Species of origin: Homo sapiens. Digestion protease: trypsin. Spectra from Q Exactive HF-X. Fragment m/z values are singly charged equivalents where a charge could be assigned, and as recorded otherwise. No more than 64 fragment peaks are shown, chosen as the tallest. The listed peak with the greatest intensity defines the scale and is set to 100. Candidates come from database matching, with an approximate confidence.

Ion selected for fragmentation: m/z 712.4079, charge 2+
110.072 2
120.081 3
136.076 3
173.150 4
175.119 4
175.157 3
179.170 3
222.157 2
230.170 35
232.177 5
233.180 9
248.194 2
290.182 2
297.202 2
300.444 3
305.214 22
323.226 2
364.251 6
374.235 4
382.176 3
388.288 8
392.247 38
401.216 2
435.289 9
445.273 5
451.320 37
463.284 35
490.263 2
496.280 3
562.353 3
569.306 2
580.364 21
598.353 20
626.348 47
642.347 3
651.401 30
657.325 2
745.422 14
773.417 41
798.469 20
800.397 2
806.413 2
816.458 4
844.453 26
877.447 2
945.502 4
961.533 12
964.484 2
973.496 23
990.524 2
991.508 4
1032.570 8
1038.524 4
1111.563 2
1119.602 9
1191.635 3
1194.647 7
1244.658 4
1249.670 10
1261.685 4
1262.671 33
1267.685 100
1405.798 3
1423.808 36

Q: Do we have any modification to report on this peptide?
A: Yes, the peptide is modified: a TMTpro tag on the N-terminus and a TMTpro tag on K7.

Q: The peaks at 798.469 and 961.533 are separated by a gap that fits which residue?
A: The peaks are 163.064 apart, matching tyrosine (Y) with residue mass 163.063.

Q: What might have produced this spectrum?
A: (+304.21)-SAYFAEK(+304.21)
Confidence in the match: almost certain
Lower-ranked matches: none in contention

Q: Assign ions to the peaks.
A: 120.081 imm F; 136.076 imm Y; 305.214 cleaved tag; 364.251 a1; 382.176 internal-AYF; 392.247 b1; 435.289 a2; 445.273 b2-H2O; 451.320 y1; 463.284 b2; 562.353 y2-H2O; 580.364 y2; 598.353 a3; 626.348 b3; 651.401 y3; 745.422 a4; 773.417 b4; 798.469 y4; 816.458 a5; 844.453 b5; 945.502 a6; 961.533 y5; 973.496 b6; 1032.570 y6; 1423.808 precursor

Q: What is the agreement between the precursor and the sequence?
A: The mass error is +0.6 ppm, as the calculated m/z is 712.4075.